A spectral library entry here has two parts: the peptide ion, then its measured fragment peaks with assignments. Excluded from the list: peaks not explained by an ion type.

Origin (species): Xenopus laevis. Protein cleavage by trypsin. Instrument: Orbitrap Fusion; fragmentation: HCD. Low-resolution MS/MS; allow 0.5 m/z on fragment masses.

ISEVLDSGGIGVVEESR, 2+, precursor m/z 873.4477
157.01:23 = y1-H2O
201.21:23 = b2
312.17:46 = b3-H2O
429.22:49 = b4
520.32:23 = y4
718.31:22 = y6
775.52:44 = y7
776.46:22 = y7 M+1
945.46:39 = y9
1002.44:40 = y10
1003.52:20 = y10 M+1
1089.49:75 = y11
1090.51:46 = y11 M+1
1204.55:100 = y12
1317.66:55 = y13
1318.70:28 = y13 M+1
Confidence in the match: near certain

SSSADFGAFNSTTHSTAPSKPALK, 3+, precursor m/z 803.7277
129.10:25 = y1-H2O
147.04:24 = y1
175.12:27 = b2
262.03:10 = b3
315.10:12 = b4-H2O
333.17:11 = b4
428.24:53 = y4
740.43:33 = y7
745.69:26 = y22+++
754.98:32 = b23+++
770.48:18 = y15++
835.46:16 = b17++
844.01:23 = y16++
879.58:30 = y17++
908.03:100 = y18++
981.68:61 = y19++
999.53:20 = y10
1039.20:48 = y20++
1039.93:10 = b21++
1075.46:15 = b22++
1117.89:19 = y22++
1237.57:11 = y12
Confidence in the match: near certain

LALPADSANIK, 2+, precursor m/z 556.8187
129.10:48 = y1-H2O
147.07:17 = y1
157.11:20 = a2
185.07:61 = b2
298.29:9 = b3
357.25:7 = y3-NH3
374.13:9 = y3
408.37:100 = y8++
465.18:9 = y9++
532.29:11 = y5
547.91:20 = p-H2O++
647.28:18 = y6
648.37:7 = y6 M+1
718.34:19 = y7
719.27:9 = y7 M+1
815.35:72 = y8
816.37:46 = y8 M+1
928.47:9 = y9
Confidence in the match: near certain

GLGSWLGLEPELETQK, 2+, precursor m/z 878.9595
129.14:30 = y1-H2O
143.12:15 = a2
159.07:26 = W immonium
171.05:20 = b2
297.11:15 = b4-H2O
376.23:25 = y3
473.22:21 = a5
483.20:22 = b5-H2O
501.32:15 = b5
505.13:16 = y4
596.21:26 = b6-H2O
618.34:17 = y5
844.38:100 = y7
845.38:61 = y7 M+1
973.41:29 = y8
1086.45:28 = y9
1087.56:19 = y9 M+1
1143.51:100 = y10
1144.52:88 = y10 M+1
1256.70:34 = y11
Confidence in the match: near certain